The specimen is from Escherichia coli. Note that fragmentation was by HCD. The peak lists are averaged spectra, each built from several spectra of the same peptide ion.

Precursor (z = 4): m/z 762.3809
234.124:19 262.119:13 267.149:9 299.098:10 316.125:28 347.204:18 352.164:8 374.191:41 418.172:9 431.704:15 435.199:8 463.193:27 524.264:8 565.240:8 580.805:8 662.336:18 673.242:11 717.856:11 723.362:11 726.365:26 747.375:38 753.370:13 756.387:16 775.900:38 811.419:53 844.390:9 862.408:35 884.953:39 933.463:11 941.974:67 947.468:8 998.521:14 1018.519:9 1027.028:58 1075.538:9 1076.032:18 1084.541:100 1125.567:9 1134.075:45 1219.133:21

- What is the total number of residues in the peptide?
  Residue count: 27.

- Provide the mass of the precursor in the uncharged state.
  The expression (m/z − 1.00728) × 4 evaluates to 3045.494 Da.

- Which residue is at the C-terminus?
  Residue: arginine (R).

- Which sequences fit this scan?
  NSNFFGLVDGLNFAVQYLGKN(+0.98)ERDTAR (prob. 0.99)

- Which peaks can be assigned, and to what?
  int NF-28 234.124
int NF 262.119
b_3-17 299.098
b_3 316.125
y_3 347.204
int FFG 352.164
y_6^2 374.191
y_7^2 431.704
a_4 435.199
b_4 463.193
y_9^2 524.264
y_10^2 580.805
y_11^2 662.336
y_12-17^2 717.856
y_19^3 723.362
y_12^2 726.365
y_6 747.375
y_20^3 756.387
y_13^2 775.900
y_14^2 811.419
y_7-18 844.390
y_7 862.408
y_15^2 884.953
y_16-17^2 933.463
y_16^2 941.974
y_17^2 998.521
y_18-17^2 1018.519
y_18^2 1027.028
y_19-18^2 1075.538
y_19-17^2 1076.032
y_19^2 1084.541
y_20-17^2 1125.567
y_20^2 1134.075
y_22^2 1219.133

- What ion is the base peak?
  The peak at m/z 1084.541 is the ion y_19^2, which here means the last 19 residues (DGLNFAVQYLGKNERDTAR), charge 2+.

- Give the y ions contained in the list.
  y3, y6, y7, y9, y10, y11, y12, y13, y14, y15, y16, y17, y18, y19, y20 and y22.

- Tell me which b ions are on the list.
  b3 and b4.

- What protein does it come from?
  Outer membrane porin F (ompF, P02931), residues 163 to 189.